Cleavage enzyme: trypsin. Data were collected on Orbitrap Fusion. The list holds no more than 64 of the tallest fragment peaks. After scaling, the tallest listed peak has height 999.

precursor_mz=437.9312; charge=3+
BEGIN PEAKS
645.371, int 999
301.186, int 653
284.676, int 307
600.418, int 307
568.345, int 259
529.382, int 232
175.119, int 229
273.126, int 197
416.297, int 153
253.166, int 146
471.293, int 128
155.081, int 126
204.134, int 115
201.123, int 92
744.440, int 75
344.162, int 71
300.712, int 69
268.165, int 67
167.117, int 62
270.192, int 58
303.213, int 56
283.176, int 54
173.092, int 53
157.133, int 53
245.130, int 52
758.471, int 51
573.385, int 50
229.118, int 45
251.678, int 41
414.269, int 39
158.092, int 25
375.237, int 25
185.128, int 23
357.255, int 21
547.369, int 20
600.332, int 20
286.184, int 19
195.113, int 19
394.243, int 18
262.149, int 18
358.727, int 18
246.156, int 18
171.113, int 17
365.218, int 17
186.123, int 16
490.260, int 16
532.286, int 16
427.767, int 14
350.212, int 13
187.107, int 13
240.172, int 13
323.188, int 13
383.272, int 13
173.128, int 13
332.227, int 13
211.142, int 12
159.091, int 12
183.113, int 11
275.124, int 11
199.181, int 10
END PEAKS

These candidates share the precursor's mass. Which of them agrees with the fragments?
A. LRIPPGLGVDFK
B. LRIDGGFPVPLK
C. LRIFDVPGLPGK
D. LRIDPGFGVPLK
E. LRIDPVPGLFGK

Choice C (LRIFDVPGLPGK). The matched b and y ions number 2 for A, 3 for B, 11 for C, 3 for D and 3 for E.

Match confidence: 0.99
Fragment assignments:
y2+ +GK: 204.134
y3+ +P: 301.186
y4+ +L: 414.269
y5+ +G: 471.293
y6+ +P: 568.345
y6++: 284.676
b2+ +LR: 270.192
b3+ +I: 383.272
b5+ +FD: 645.371
b5++: 323.188
b6+ +V: 744.440
y2-H2O+: 186.123
y2-NH3+: 187.107
y3-H2O+: 283.176
b2-NH3+: 253.166
internal PG: 155.081
internal GL: 171.113
internal LP: 211.142
internal PGL: 268.165
internal PGLP: 365.218
internal RIFD: 532.286